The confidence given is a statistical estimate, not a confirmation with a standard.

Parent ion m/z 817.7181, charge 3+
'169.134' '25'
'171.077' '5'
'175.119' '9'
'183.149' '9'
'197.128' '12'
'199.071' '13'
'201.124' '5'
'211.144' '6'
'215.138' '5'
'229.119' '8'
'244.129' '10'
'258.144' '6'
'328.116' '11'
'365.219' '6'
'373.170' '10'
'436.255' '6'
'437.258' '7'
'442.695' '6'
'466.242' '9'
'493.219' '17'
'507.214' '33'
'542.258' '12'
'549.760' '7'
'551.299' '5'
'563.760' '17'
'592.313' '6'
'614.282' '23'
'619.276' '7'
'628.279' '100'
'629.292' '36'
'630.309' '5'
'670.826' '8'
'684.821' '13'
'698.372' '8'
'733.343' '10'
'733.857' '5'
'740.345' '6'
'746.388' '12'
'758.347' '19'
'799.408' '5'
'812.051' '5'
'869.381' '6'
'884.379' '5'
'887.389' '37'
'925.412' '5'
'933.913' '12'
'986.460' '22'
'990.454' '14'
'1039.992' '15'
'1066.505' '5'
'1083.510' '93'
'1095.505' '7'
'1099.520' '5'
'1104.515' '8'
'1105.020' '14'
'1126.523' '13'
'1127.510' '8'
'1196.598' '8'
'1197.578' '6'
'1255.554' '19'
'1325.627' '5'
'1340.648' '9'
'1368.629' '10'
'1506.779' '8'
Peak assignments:
m/z 169.13: int PV-CO
m/z 175.12: y(1)
m/z 183.15: int IP-CO
m/z 197.13: int PV
m/z 201.12: int VE-CO
m/z 211.14: int IP
m/z 229.12: int VE
m/z 244.13: b(3)
m/z 373.17: b(4)
m/z 466.24: y(4)
m/z 542.26: y(9)^2+
m/z 740.35: y(6)-H2O
m/z 758.35: y(6)
m/z 812.05: parent-NH3^3+
m/z 869.38: y(7)-H2O
m/z 887.39: y(7)
m/z 925.41: y(15)-NH3^2+
m/z 933.91: y(15)^2+
m/z 986.46: y(8)
m/z 990.45: y(16)^2+
m/z 1039.99: y(17)^2+
m/z 1083.51: y(9)
m/z 1095.51: y(18)-H2O^2+
m/z 1104.52: y(18)^2+
m/z 1105.02: y(18)^2+ iso1
m/z 1126.52: b(10)
m/z 1196.60: y(10)
m/z 1255.55: b(11)
m/z 1325.63: y(11)
m/z 1340.65: a(12)
m/z 1368.63: b(12)
First choice: SGVEVLFNELEIPVEEYSFGR with a calcium ion in place of two protons (+37.947 Da); the site is not settled [0.90]
Species: Homo sapiens
Observed mass: 2450.132 Da

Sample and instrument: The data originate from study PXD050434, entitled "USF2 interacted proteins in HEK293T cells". The biological material was derived from Homo sapiens. The sample: strain: HEK293T; material: cells; genotype: overexpression of GFP-USF2; treatment: GFP-Trap pull-down (bait GFP-USF2); extract: GFP-Trap eluate. Proteolysis was carried out with trypsin. The instrument in this experiment was Orbitrap Exploris 240; ions were fragmented by HCD.